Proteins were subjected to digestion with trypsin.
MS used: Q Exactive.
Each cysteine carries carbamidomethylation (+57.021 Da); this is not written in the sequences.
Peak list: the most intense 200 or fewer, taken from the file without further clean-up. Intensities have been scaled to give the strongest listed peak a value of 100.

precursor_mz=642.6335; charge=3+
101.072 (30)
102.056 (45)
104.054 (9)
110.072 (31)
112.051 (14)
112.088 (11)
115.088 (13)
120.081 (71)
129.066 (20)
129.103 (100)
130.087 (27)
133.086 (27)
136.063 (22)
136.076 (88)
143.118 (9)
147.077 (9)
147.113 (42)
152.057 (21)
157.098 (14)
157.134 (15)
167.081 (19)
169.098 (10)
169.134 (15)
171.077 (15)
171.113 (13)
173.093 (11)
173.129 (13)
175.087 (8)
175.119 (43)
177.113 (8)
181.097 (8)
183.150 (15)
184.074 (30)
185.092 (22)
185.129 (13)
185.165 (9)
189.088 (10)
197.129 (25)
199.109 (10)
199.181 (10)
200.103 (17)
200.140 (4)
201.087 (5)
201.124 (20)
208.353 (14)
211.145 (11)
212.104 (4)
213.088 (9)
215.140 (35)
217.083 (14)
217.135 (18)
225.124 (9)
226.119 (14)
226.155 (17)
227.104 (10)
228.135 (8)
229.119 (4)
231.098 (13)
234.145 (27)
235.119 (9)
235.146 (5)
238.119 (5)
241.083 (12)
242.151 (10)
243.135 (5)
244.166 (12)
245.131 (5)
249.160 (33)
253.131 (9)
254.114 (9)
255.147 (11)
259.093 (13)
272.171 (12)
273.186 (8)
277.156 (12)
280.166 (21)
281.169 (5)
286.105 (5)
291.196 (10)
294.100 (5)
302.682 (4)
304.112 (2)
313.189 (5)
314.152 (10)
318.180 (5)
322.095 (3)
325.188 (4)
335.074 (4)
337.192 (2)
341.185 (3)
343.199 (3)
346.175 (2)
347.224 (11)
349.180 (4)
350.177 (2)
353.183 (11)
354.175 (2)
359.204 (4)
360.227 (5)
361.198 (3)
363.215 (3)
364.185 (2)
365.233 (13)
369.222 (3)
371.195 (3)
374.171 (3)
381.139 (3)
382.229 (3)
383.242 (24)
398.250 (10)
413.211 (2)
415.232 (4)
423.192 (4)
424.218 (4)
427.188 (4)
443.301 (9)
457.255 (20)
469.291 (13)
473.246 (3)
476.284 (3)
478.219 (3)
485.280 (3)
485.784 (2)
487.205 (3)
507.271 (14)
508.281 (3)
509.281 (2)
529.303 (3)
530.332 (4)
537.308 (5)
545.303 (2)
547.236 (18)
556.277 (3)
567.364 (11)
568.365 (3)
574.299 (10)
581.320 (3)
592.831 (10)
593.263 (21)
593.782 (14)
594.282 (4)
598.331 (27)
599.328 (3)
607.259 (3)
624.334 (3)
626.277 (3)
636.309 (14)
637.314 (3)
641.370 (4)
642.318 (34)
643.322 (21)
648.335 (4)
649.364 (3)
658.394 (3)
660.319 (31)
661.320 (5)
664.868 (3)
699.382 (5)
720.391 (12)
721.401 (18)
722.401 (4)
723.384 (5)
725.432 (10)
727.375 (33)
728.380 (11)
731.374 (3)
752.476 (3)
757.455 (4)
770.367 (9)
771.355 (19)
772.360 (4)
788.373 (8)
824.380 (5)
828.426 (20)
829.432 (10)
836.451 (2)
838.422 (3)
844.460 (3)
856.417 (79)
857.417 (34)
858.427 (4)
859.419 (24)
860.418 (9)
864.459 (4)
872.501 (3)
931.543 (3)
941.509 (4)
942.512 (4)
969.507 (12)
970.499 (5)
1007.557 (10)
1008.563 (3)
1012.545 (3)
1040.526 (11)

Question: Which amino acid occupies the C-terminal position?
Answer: Lysine [K].

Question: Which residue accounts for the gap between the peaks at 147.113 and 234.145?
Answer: The observed gap, 87.032, agrees with the residue mass of serine (S), 87.032.

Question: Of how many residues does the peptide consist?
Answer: 16 amino acid residues.

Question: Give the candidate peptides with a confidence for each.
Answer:
1) RLQAEEELAQLS(+79.97)EDSK (prob. 98%)

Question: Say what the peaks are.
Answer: 147.113 (y1 +K), 234.145 (y2 +S), 175.087 (y3²⁺ +D), 478.219 (y4 +E), 398.250 (b3 +RLQ), 469.291 (b4 +A), 598.331 (b5 +E), 727.375 (b6 +E), 364.185 (b6²⁺), 856.417 (b7 +E), 969.507 (b8 +L), 1040.526 (b9 +A), 129.103 (y1-H2O), 130.087 (y1-NH3), 231.098 (y4-NH3²⁺), 547.236 (y5-H3PO4), 660.319 (y6-H3PO4), 788.373 (y7-H3PO4), 859.419 (y8-H3PO4), 699.382 (a6), 828.426 (a7), 941.509 (a8), 1012.545 (a9), 101.072 (immonium Q), 102.056 (immonium E), 112.088 (immonium R-NH3), 235.146 (y2 M+1), 661.320 (y6-H3PO4 M+1), 728.380 (b6 M+1), 829.432 (a7 M+1), 857.417 (b7 M+1), 858.427 (b7 M+2), 860.418 (y8-H3PO4 M+1), 942.512 (a8 M+1)

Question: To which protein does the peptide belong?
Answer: Zinc finger PHD-type domain-containing protein (NCU09388, Q7SCV6), residues 382 to 397.

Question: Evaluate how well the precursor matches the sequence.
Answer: Taking 642.6332 as the calculated m/z, the error equals +0.4 ppm.

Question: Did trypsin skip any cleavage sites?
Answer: Missed sites: 1, after R1.

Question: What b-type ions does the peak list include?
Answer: b3, b4, b5, b6, b7, b8 and b9.